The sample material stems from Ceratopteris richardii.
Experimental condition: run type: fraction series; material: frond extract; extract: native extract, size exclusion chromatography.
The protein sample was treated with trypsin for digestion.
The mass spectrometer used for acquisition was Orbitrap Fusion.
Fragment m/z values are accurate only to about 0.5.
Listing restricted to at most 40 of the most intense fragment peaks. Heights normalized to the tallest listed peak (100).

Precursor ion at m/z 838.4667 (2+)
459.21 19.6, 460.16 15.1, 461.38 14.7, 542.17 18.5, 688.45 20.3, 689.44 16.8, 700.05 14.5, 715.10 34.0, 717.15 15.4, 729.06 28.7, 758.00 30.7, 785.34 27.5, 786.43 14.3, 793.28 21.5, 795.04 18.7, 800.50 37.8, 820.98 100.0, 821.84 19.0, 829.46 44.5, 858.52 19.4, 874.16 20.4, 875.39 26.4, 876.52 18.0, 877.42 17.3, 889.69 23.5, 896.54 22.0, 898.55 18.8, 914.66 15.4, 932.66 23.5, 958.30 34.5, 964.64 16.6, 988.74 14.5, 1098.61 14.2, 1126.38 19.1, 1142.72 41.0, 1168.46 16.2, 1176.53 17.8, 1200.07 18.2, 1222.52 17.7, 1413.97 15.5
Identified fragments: 459.21 = y4; 875.39 = y8; 988.74 = y9 +L; 1222.52 = y11 +SF; 688.45 = b6; 542.17 = y5-H2O; 1098.61 = b10-H2O; 829.46 = parent-H2O++; 876.52 = y8 isotope
Sequences that fit: {"LVLQSFLESVTNPTK": "probable, 90%"}
Modifications: none | Precursor error: -0.2 ppm | Matched intensity: 21% | Source protein: Protein kinase domain-containing protein (KP509_32G004700, A0A8T2QQY8) | Position in protein: 40-54 | Protein's organism: Ceratopteris richardii | Precursor neutral mass: 1674.919 Da | Residues whose order the peaks leave open: L1-Q4, S5-F6, E8-T11, N12-K15